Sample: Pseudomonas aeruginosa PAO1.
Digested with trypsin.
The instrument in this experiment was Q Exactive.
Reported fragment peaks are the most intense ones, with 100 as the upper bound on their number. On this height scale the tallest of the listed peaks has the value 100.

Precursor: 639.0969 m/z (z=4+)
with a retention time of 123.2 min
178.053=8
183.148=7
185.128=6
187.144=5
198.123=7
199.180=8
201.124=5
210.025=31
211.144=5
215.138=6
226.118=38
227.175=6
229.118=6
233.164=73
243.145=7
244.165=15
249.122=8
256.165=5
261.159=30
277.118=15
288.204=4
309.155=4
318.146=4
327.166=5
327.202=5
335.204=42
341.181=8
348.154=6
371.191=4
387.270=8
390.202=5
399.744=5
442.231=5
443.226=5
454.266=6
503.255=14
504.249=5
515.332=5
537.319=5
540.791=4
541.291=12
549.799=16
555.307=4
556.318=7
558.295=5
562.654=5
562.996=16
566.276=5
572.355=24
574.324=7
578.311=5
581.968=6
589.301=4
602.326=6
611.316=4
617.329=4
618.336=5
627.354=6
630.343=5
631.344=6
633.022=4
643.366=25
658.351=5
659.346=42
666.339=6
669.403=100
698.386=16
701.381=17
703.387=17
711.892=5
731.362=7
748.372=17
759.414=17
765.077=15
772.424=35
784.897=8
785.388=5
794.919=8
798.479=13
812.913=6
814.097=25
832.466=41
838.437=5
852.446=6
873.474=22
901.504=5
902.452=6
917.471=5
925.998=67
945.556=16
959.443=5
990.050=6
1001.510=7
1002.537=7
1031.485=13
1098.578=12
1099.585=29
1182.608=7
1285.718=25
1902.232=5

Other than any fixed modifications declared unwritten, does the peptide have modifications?
No modifications to list.

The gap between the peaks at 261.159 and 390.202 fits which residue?
The peaks are 129.043 apart, matching glutamate (E) with residue mass 129.043.

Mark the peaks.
{"669.403": "y6", "233.164": "a2", "925.998": "y16^2", "335.204": "y6^2", "832.466": "y7", "261.159": "b2", "643.366": "y11^2", "1285.718": "y11", "814.097": "y21^3", "572.355": "y5", "703.387": "b6", "945.556": "y8", "698.386": "y18^3", "277.118": "int(FE)", "765.077": "y20^3", "249.122": "int(FE-28)", "387.270": "y3", "341.181": "int(PDK)", "243.145": "b2-18", "454.266": "int(PDKI)", "348.154": "int(FEA)", "990.050": "y17^2", "852.446": "b15-18^2", "711.892": "y12^2", "390.202": "b3", "537.319": "y9^2", "443.226": "b4-18", "515.332": "y4", "917.471": "y16-17^2", "566.276": "int(PMLSH)", "201.124": "int(LS)", "318.146": "int(YPG)", "617.329": "int(PDKIY)", "288.204": "y2"}

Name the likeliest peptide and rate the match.
- IFEANKPMLSHPDKIYPGQVLR (99%)

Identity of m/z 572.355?
Ion y5 is the peak at m/z 572.355: the last 5 residues (GQVLR), charge 1+.